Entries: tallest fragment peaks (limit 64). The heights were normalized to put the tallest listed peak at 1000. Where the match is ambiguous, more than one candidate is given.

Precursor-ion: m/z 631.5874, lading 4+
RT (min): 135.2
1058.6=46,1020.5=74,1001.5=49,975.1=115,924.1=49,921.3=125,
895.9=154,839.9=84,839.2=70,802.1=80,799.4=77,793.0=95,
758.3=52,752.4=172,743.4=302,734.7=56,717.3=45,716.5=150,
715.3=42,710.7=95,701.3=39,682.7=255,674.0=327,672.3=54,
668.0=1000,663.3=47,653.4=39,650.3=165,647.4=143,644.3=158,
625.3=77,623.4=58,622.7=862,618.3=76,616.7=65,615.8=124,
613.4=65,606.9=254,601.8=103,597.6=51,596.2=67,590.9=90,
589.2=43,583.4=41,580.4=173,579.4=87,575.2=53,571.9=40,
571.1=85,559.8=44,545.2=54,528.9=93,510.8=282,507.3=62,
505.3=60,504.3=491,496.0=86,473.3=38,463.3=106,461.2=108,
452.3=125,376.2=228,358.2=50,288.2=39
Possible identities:
1. [+229.1629]-PSDAGTYVC[+57.0215]LAQNALGTAQK[+229.1629] (confidence 0.99)
Modified residues: a TMT 6/10/11-plex tag on the N-terminus, carbamidomethylation on C9 and a TMT 6/10/11-plex tag on K20 | Mass error: +0.0 ppm | Share of listed intensity explained: 41% | Bonds covered: 10 of 19 | Protein: Basement membrane-specific heparan sulfate proteoglycan core protein (HSPG2, P98160) | Position in protein: 3177-3196 | Species: Homo sapiens | Order taken from the database: P1-T6, Q12-L15, G16-T17
Identified fragments: y3^2 at 288.2, y1 at 376.2, y2 at 504.3, y2+i at 505.3, y9^2 at 580.4, b9^2 at 590.9, y10-H2O^2 at 606.9, y10^2 at 615.8, b10^2 at 647.4, y11^2 at 672.3, b11-H2O^2 at 674.0, b11^2 at 682.7, y5-H2O at 715.3, y12-H2O^2 at 743.4, y12^2 at 752.4, b6 at 758.3, y13-H2O^2 at 793.0, y13^2 at 802.1, b15^2 at 895.9, b7 at 921.3, b17^2 at 975.1, b8 at 1020.5

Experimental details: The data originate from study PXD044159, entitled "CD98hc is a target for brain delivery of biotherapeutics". The sample comes from Homo sapiens. The study engineers an Fc-based transport vehicle binding CD98hc (SLC3A2) to carry antibodies across the blood-brain barrier, and characterises its kinetics and biodistribution in knock-in mice and cynomolgus monkeys. These runs are TMT-multiplexed proteomics of isolated brain vessels (capillaries), likely used to profile membrane transporter targets such as CD98hc at the blood-brain barrier. The runs are two TMT sets, each split into 8 high-pH fractions. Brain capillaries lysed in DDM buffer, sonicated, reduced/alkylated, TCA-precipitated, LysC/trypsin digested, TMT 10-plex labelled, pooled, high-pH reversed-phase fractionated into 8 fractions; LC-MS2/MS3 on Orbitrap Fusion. The digesting enzyme was trypsin. Fragmentation was carried out by CID, with Orbitrap Fusion as the instrument. Fragment tolerance: 0.5 m/z.